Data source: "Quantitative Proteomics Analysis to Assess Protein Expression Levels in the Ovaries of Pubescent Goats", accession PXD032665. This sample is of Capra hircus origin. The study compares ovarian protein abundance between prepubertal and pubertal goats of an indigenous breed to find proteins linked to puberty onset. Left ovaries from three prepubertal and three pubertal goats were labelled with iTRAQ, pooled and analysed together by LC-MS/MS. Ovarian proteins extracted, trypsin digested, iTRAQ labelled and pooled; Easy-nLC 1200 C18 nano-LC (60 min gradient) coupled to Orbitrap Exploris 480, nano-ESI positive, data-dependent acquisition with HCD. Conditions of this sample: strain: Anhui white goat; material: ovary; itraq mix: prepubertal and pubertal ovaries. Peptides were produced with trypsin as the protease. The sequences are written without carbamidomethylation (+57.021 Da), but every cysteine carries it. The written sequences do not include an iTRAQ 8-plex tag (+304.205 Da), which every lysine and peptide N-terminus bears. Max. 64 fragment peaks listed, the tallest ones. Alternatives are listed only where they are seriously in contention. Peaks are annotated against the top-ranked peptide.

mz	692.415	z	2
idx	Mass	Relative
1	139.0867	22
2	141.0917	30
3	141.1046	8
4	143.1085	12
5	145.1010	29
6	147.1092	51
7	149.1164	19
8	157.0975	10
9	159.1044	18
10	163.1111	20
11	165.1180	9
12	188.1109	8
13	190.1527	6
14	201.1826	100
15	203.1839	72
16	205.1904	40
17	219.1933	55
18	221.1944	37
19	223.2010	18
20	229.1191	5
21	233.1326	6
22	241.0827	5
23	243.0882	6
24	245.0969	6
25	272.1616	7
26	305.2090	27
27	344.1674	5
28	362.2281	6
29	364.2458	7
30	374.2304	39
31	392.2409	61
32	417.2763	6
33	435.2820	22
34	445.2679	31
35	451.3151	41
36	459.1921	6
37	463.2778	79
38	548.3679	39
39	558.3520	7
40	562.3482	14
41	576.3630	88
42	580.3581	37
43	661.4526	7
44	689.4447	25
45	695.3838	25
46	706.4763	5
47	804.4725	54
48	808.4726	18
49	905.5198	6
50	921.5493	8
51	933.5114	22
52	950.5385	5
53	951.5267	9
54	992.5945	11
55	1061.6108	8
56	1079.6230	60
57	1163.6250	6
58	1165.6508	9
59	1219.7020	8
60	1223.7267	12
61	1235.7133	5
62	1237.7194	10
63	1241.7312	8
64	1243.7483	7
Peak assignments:
576.3630	b3
463.2778	b2
392.2409	b1
804.4725	b5
451.3151	y1
548.3679	a3
580.3581	y2
445.2679	b2-18
305.2090	tag ion
695.3838	y3
689.4447	b4
933.5114	b6
435.2820	a2
808.4726	y4
562.3482	y2-18
992.5945	y6
921.5493	y5
558.3520	b3-18
661.4526	a4
364.2458	a1
905.5198	a6
229.1191	int. LD
ID: SALLDEK
Estimated confidence: 50%
Runners-up: SAILDEK - 50%